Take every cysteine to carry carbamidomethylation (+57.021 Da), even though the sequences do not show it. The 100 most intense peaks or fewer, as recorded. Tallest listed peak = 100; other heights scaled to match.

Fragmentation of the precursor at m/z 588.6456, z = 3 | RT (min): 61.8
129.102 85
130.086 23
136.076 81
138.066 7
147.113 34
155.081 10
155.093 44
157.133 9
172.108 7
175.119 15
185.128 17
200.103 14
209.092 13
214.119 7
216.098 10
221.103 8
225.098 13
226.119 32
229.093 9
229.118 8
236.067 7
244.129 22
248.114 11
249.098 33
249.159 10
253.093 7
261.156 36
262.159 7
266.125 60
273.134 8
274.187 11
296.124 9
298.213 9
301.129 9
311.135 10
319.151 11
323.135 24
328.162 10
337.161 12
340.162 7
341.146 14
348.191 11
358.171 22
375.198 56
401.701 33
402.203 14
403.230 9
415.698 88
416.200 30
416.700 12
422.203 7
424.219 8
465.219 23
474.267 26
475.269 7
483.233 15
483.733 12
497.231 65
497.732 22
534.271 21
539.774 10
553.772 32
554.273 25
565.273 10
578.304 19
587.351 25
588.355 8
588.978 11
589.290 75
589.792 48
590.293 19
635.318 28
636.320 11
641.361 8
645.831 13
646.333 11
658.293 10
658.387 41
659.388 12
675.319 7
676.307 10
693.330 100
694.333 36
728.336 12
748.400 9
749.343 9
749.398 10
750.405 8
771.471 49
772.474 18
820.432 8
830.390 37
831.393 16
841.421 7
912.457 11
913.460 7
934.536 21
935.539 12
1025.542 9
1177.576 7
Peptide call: HQAQIDHYLALVNNK
Conf.: 99%
PTMs: none; Molecular formula: C78H122N24O23; Theoretical neutral mass: 1762.9115 Da; Precursor mass error: +2.0 ppm; Bond coverage: 13 of 14; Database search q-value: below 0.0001; Organism: Dicentrarchus labrax
Ion assignments:
y1	147.113
y2	261.156
y3	375.198
y4	474.267
y6	658.387
y7	771.471
y8	934.536
b2	266.125
b3	337.161
b4	465.219
b5	578.304
b6	693.330
b7	830.390
b7^2+	415.698
b8^2+	497.231
b9^2+	553.772
b10	1177.576
b11^2+	645.831
y1-H2O	129.102
y1-NH3	130.086
y2-NH3	244.129
y3-NH3	358.171
y6-NH3	641.361
b2-H2O	248.114
b2-NH3	249.098
b3-H2O	319.151
b6-H2O	675.319
b6-NH3	676.307
internal-LA-CO	157.133
internal-QA-CO	172.108
internal-LA	185.128
internal-QA	200.103
internal-VN	214.119
internal-DH-CO	225.098
internal-NN	229.093
internal-ID	229.118
internal-DH	253.093
internal-HY-CO	273.134
internal-LAL	298.213
internal-HY	301.129
internal-QAQ	328.162
internal-YLA	348.191
imm. Y	136.076
y2 13C	262.159
b7^2+ 13C	416.200
b7^2+ 13C2	416.700
y4 13C	475.269
b8^2+ 13C	497.732
b9^2+ 13C	554.273
b11^2+ 13C	646.333
y6 13C	659.388
b6 13C	694.333
y7 13C	772.474
b7 13C	831.393
y8 13C	935.539

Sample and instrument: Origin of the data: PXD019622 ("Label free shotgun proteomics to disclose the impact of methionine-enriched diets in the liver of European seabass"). organism=Dicentrarchus labrax. Conditions of this sample: material: liver; time: 85 days of feeding. The protease used was trypsin. Instrument used: Q Exactive.